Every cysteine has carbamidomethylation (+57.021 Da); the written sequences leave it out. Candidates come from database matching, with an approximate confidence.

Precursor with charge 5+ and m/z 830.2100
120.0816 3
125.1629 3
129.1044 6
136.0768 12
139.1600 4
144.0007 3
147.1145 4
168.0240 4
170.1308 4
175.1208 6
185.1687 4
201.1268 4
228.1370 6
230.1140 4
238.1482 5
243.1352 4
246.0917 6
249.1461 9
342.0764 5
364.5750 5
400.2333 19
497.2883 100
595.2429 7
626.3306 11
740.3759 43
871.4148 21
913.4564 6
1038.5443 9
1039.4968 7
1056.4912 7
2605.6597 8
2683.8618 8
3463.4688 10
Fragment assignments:
y1 +R 175.12
y4 +PGA 400.23
y5 +P 497.29
y5++ 249.15
y6 +E 626.33
y7 +N 740.38
y8 +M 871.41
y10 +GQ 1056.49
IN internal 228.14
IE internal 243.14
MN internal 246.09
Imm-Y 136.08
Rank 1: EGN[Deamidated]DLYHEMIESGVINLKDATSKVALVYGQMNEPPGAR
Chance of being right: 30%
Other candidates: EGNDLYHEMIESGVIN[Deamidated]LKDATSKVALVYGQMNEPPGAR, probability 25%
The fragments leave the site open.

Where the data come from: This sample is of Homo sapiens origin. The proteins were cleaved with trypsin. Fragmentation used: HCD.